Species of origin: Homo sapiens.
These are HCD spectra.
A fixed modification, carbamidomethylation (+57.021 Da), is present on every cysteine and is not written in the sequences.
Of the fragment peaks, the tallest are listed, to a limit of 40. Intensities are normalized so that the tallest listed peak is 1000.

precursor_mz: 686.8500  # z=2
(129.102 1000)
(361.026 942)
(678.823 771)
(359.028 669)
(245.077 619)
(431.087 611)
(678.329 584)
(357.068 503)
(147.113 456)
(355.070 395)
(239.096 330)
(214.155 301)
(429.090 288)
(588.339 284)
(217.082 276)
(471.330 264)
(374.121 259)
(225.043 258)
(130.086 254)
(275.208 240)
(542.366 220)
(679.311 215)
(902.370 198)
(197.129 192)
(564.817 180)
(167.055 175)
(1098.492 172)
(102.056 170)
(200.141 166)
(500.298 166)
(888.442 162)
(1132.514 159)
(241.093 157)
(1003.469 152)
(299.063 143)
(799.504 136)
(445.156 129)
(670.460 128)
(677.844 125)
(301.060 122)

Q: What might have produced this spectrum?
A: DEEAEEKAPVKK (0.99)

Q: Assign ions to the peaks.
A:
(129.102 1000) [y1-H2O]
(361.026 942) [?]
(678.823 771) [?]
(359.028 669) [?]
(245.077 619) [b2]
(431.087 611) [?]
(678.329 584) [?]
(357.068 503) [?]
(147.113 456) [y1]
(355.070 395) [?]
(239.096 330) [?]
(214.155 301) [?]
(429.090 288) [?]
(588.339 284) [?]
(217.082 276) [a2]
(471.330 264) [y4]
(374.121 259) [b3]
(225.043 258) [?]
(130.086 254) [y1-NH3]
(275.208 240) [y2]
(542.366 220) [y5]
(679.311 215) [?]
(902.370 198) [b8]
(197.129 192) [?]
(564.817 180) [y10 2+]
(167.055 175) [?]
(1098.492 172) [b10]
(102.056 170) [E immonium]
(200.141 166) [?]
(500.298 166) [y9 2+]
(888.442 162) [?]
(1132.514 159) [?]
(241.093 157) [?]
(1003.469 152) [?]
(299.063 143) [?]
(799.504 136) [y7]
(445.156 129) [b4]
(670.460 128) [y6]
(677.844 125) [p-H2O 2+]
(301.060 122) [?]

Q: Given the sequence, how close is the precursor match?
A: The error is -2.0 ppm, given a calculated m/z of 686.8514.

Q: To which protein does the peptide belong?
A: Nucleophosmin (NPM1, P06748), residues 183 to 194.

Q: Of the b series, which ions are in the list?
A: b2, b3, b4, b8 and b10.